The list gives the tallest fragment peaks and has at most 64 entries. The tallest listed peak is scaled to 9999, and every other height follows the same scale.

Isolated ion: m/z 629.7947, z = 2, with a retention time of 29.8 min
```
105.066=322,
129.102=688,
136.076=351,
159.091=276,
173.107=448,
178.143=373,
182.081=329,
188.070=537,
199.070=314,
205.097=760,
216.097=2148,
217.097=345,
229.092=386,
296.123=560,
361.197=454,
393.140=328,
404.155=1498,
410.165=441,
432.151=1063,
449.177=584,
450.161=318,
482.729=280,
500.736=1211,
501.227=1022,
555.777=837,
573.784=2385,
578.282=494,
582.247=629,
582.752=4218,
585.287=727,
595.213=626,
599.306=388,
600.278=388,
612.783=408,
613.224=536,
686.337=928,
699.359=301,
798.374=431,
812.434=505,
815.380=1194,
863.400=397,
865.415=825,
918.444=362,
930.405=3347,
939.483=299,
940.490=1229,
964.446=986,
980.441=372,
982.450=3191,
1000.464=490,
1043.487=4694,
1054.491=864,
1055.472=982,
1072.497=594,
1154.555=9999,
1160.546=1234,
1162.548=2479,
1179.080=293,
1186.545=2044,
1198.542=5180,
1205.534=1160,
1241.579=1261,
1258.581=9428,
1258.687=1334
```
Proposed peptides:
* SQLDETSHRW	confident
Molecular formula: C53H79N17O19
Bonds covered: 7 of 9
Source protein: Kinesin-like protein KIF20A (KIF20A, O95235)
Residues: 274-283
Observed mass: 1257.575 Da
Annotated peaks: y1 (205.097) | y2 (361.197) | y4 (585.287) | y5 (686.337) | y6 (815.380) | y7 (930.405) | y8 (1043.487) | b2 (216.097) | b9 (1054.491) | b2-NH3 (199.070) | precursor (1258.581) | imm. W (159.091)

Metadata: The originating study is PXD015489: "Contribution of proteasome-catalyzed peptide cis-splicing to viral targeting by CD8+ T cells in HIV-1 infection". Source organism: Homo sapiens. Sample conditions: strain: C8166; material: T cell line cells; treatment: HIV-1 IIIB infection; extract: HLA class I-bound peptides (W6/32 immunoprecipitation). Which protease was used? None; the peptides were measured undigested. The data come from Orbitrap Fusion Lumos.